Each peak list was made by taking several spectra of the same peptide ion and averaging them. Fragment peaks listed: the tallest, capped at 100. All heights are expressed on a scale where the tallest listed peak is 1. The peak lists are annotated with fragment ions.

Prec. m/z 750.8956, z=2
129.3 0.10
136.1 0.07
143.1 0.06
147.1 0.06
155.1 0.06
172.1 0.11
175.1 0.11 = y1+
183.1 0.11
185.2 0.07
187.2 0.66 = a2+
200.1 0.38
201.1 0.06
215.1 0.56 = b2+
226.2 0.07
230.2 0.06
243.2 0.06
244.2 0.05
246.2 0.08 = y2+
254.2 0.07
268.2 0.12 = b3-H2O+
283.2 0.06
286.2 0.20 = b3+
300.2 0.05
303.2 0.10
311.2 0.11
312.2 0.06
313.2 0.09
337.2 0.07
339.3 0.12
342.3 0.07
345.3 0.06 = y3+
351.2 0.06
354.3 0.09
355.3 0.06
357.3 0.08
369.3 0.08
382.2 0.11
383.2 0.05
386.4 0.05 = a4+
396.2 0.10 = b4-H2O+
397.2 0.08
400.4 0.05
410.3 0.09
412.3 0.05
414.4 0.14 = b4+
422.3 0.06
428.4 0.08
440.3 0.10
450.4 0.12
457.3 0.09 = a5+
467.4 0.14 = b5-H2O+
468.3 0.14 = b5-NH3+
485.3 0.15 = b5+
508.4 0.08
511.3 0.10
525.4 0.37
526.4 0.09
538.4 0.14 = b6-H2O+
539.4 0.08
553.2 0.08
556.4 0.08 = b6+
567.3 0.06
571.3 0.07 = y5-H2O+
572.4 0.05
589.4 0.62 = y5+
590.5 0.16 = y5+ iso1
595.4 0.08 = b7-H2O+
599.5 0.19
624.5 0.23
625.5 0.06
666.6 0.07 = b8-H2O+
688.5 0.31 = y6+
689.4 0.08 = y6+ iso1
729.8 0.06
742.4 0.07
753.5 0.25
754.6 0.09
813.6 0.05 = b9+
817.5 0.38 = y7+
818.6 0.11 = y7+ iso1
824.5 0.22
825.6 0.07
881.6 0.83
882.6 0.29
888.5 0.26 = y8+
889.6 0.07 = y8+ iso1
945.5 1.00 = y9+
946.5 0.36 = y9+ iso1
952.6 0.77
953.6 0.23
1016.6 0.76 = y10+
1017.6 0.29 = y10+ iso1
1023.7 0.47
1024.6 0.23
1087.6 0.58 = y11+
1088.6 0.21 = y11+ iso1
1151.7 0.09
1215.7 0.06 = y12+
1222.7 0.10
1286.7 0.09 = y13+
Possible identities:
1. TLAQAAGAEVPM[Oxidation]VAR: near certain, 99%
Chemical formula: C63H109N19O21S | Calculated monoisotopic mass: 1499.7766 Da | Matched intensity: 50% | Cleavages seen: 12 of 14 | Residues the ladder does not order: T1-L2, P11-M12

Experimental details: The sample was prepared from Zea mays. For these spectra the fragmentation method was HCD. Fragment tolerance: 0.5 m/z.